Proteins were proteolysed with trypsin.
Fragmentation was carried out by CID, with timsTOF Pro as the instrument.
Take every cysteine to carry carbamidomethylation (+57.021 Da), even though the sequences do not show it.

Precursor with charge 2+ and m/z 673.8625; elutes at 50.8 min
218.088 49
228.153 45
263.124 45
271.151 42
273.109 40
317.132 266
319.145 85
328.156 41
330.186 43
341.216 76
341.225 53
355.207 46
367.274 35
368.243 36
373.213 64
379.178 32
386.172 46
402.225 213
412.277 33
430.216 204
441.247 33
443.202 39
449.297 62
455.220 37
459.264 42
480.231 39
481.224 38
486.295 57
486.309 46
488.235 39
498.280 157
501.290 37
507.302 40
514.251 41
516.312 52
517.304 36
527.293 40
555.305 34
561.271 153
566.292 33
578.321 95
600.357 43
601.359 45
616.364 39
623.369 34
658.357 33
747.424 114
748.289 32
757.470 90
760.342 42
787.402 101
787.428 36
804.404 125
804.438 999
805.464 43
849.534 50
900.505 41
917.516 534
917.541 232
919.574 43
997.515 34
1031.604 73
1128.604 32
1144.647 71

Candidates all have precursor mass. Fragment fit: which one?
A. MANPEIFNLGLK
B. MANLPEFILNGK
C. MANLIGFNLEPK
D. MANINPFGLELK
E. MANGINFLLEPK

C. Matches among the b and y ions: 2 for A, 5 for B, 8 for C, 5 for D and 4 for E.

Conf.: 0.99
Identified fragments: 804.438 -> y7+; 917.516 -> y8+; 317.132 -> b3+; 430.216 -> b4+; 747.424 -> y6+; 787.402 -> y7-NH3+; 319.145 -> int(GFN); 1144.647 -> y10+; 373.213 -> y3+; 486.295 -> y4+; 355.207 -> y3-H2O+; 459.264 -> y8++; 900.505 -> y8-NH3+